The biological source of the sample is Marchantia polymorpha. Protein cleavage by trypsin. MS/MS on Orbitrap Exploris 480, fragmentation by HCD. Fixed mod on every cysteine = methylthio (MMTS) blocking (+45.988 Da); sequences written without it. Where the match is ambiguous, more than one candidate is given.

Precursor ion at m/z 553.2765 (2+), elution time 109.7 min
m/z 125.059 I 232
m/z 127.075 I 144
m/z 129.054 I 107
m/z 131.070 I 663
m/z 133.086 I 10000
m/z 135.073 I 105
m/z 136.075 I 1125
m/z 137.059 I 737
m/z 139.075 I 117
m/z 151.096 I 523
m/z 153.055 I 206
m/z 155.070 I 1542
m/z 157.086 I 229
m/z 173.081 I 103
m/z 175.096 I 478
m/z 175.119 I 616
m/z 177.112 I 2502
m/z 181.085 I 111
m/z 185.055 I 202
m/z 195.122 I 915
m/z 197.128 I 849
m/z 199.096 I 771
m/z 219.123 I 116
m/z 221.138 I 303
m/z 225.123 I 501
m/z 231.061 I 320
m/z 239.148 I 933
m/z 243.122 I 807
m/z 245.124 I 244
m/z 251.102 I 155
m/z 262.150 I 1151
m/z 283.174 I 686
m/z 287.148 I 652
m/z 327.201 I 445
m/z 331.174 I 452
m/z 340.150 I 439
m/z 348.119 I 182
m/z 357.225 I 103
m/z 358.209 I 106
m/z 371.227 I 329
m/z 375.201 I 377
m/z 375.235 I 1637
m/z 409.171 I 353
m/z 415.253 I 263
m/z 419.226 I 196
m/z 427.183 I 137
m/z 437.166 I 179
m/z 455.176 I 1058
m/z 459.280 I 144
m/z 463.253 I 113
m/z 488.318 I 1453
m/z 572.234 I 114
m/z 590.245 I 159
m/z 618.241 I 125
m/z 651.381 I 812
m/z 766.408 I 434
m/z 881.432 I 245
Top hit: (pyro)-QLDDYLLSR - 0.99
Calculated mass: 1104.5451 Da; Precursor mass error: -6.0 ppm; Explained intensity: 30%; From protein: Translation elongation factor EF1B beta/delta subunit guanine nucleotide exchange domain-containing protein (MARPO_0064s0033, A0A2R6WR75); Residues the ladder does not order: Q1-L2
Identified fragments: 175.119: y1 | 262.150: y2 | 375.235: y3 | 488.318: y4 | 651.381: y5 | 766.408: y6 | 881.432: y7 | 225.123: b2 | 340.150: b3 | 455.176: b4 | 618.241: b5 | 245.124: y2-NH3 | 357.225: y3-H2O | 358.209: y3-NH3 | 437.166: b4-H2O | 197.128: a2 | 427.183: a4 | 590.245: a5 | 136.075: Y immonium